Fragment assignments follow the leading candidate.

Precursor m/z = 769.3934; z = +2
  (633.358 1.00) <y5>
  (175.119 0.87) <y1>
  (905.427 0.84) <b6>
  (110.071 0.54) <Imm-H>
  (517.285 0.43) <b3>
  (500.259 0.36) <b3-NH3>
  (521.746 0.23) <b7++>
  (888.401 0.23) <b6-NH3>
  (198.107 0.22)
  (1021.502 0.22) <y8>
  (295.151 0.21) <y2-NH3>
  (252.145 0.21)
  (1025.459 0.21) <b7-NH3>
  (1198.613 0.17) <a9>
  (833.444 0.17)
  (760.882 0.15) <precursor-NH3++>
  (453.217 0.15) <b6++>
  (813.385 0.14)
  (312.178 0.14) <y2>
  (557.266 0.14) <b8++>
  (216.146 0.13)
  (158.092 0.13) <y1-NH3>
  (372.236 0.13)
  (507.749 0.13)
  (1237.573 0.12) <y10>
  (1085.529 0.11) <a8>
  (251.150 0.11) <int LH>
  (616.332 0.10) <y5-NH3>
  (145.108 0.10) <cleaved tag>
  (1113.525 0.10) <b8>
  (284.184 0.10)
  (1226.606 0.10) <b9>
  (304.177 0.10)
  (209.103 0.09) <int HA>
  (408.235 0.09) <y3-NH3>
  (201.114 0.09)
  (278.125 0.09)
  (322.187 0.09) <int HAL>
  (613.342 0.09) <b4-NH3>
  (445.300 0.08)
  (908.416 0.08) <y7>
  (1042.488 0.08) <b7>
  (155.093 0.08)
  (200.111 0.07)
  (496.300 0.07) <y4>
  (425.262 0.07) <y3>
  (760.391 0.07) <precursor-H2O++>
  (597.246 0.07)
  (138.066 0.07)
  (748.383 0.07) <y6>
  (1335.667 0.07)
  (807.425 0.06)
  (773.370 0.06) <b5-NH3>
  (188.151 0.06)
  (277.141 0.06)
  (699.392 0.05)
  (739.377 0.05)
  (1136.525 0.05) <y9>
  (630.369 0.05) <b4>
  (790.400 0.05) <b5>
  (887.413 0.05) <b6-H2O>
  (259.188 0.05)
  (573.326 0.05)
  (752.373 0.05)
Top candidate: [iTRAQ4plex]-RTDLC[Carbamidomethyl]DHALHR (near certain)
Molecular formula: C60[13C]3H104N23[15N]O19S
Calculated monoisotopic mass: 1536.7701 Da
Precursor mass error: +1.4 ppm
Intensity explained: 77%
Cleavages seen: 10 of 10
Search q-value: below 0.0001
From protein: Protein canopy homolog 2 (Cnpy2, Q9QXT0)
Protein positions: 167-177
Protein's organism: Mus musculus
Precursor neutral mass: 1536.772 Da
Order not shown by the fragments: none

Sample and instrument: The material is from Mus musculus. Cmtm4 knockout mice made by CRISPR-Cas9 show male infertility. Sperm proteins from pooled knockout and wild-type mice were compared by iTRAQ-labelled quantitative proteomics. Recorded for this sample: material: sperm; itraq mix: Cmtm4 knockout and wild type. Digestion: trypsin. The peptides were measured on Q Exactive.